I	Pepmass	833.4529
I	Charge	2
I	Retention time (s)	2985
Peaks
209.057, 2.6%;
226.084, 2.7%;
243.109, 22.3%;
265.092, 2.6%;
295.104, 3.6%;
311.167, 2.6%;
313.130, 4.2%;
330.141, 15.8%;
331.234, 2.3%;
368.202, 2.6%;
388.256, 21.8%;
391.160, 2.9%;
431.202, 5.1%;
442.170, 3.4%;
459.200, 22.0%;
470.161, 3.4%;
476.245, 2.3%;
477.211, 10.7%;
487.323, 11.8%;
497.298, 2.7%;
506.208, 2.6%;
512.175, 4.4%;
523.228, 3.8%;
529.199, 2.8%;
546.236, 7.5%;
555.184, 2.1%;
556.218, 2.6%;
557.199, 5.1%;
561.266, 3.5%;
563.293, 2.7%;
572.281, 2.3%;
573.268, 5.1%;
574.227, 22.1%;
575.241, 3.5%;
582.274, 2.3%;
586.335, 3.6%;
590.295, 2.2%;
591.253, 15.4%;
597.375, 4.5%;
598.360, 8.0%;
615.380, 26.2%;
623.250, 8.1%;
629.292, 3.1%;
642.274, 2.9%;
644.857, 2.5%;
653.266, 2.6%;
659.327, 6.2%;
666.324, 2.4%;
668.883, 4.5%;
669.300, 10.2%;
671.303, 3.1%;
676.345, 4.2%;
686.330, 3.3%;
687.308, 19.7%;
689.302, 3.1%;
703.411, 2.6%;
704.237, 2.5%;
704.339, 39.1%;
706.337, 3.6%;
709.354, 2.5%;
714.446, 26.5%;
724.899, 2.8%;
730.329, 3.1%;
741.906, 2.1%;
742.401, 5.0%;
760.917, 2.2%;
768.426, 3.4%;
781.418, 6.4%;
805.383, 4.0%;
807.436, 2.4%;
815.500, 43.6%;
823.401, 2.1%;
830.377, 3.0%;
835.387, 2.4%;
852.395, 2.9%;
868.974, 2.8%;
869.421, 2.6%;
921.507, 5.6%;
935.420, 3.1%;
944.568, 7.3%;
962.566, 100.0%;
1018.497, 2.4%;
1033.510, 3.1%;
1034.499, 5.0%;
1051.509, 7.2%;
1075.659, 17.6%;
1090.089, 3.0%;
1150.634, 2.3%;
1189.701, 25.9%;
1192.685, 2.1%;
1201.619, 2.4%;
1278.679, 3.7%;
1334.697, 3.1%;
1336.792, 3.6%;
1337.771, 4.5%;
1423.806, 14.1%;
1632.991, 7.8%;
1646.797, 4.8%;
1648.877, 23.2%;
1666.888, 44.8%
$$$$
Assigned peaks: 962.566 -> y9; 815.500 -> y8; 704.339 -> b6; 714.446 -> y7; 615.380 -> y6; 1189.701 -> y11; 243.109 -> b2; 574.227 -> b5-NH3; 459.200 -> b4-H2O; 388.256 -> y4; 687.308 -> b6-NH3; 1075.659 -> y10; 330.141 -> b3; 591.253 -> b5; 1423.806 -> y13; 487.323 -> y5; 477.211 -> b4; 598.360 -> y6-NH3; 944.568 -> y9-H2O; 1051.509 -> b9; 1034.499 -> b9-NH3; 668.883 -> y12²⁺; 676.345 -> a6; 586.335 -> y11-H2O²⁺; 686.330 -> b6-H2O; 935.420 -> b8-NH3; 1033.510 -> b9-H2O; 226.084 -> b2-NH3; 331.234 -> y3
Putative peptide: NQSFNIFTVQVGLAK - near certain
Chemical formula: C76H120N20O22 | Calculated mass: 1664.8886 Da | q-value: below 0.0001 | Neutral mass: 1664.891 Da

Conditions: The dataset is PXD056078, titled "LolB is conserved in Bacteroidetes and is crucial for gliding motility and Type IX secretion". Sample origin: Flavobacterium johnsoniae. Outer membrane fractions of Flavobacterium johnsoniae wild type and lolA1 or lolB1 deletion strains grown in rich CYE medium were compared by label-free proteomics. The aim was to see which outer membrane proteins and lipoproteins, especially gliding and Type IX secretion components, depend on LolA1 and LolB1. Peptides were generated by digestion with trypsin. The experiment used timsTOF Pro as its mass spectrometer.